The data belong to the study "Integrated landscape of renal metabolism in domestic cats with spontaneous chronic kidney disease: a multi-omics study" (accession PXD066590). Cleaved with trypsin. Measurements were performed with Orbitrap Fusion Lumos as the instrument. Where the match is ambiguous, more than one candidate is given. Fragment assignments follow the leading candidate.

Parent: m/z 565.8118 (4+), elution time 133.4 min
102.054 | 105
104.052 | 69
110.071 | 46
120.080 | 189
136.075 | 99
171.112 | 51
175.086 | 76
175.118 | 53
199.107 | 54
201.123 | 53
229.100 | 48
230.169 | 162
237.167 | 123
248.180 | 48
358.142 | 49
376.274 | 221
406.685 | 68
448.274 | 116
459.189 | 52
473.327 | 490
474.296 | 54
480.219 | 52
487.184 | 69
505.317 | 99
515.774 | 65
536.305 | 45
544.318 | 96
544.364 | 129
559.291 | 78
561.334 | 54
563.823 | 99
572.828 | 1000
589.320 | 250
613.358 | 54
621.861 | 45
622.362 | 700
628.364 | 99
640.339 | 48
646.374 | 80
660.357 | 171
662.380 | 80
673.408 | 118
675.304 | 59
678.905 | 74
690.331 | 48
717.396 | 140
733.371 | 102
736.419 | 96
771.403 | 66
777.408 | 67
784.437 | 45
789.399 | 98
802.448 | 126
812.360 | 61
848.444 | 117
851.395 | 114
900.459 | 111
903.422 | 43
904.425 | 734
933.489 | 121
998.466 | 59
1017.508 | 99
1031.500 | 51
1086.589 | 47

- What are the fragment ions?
  572.828 is y8++, 904.425 is b6, 622.362 is y9++, 589.320 is b3, 376.274 is y1, 660.357 is b4, 230.169 is whole tag, 717.396 is y4, 102.054 is E immonium, 1017.508 is b7, 563.823 is y8-H2O++, 505.317 is y2, 789.399 is b5, 736.419 is y11++, 544.318 is y7++, 678.905 is y10++, 104.052 is M immonium, 474.296 is b2, 613.358 is y9-H2O++

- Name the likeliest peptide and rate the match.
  {"[+229.1629]-MLDAEDIVGTLRPDEK[+229.1629]": 0.99}

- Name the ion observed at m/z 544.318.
  The ion y7++ gives the peak at m/z 544.318; it corresponds to the last 7 residues (TLRPDEK), charge 2+.

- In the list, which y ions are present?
  y1, y2, y4, y7, y8, y9, y10 and y11.

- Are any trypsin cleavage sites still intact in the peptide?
  Zero missed sites.